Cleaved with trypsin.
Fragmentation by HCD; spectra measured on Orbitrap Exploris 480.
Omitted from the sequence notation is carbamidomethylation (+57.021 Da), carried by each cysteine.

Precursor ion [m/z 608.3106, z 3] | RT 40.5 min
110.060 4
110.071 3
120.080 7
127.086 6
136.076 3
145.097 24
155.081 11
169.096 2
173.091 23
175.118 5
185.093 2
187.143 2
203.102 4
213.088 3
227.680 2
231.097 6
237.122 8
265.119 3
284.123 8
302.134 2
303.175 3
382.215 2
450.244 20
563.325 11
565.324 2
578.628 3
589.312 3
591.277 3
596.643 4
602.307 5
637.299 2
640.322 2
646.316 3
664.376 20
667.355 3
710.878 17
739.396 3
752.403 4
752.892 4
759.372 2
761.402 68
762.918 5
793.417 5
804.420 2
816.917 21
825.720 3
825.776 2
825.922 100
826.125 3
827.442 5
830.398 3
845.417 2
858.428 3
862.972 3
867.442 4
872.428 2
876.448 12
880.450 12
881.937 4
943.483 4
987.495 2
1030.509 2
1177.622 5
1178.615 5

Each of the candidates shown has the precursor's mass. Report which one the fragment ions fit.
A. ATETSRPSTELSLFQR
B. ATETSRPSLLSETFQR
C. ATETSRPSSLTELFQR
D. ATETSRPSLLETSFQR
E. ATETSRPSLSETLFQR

Option E. In terms of matched b and y ions, the counts are 15 for A, 16 for B, 17 for C, 16 for D and 19 for E.

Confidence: 0.99
Fragment annotation: y1 at 175.118, y2 at 303.175, y3 at 450.244, y4 at 563.325, y5 at 664.376, y6 at 793.417, y7 at 880.450, y10 at 1177.622, y10^2 at 589.312, y12^2 at 710.878, y13^2 at 761.402, y14^2 at 825.922, y15^2 at 876.448, b2 at 173.091, b3 at 302.134, b6 at 646.316, b8 at 830.398, b9 at 943.483, b10 at 1030.509, y13-H2O^2 at 752.403, y13-NH3^2 at 752.892, y14-H2O^2 at 816.917, y15-H2O^2 at 867.442, b2-H2O at 155.081, b3-H2O at 284.123, a2 at 145.097, parent-H2O^3 at 602.307, internal PS at 185.093, internal TE-CO at 203.102, internal TE-H2O at 213.088, internal TE at 231.097, Imm-F at 120.080, y10 isotope at 1178.615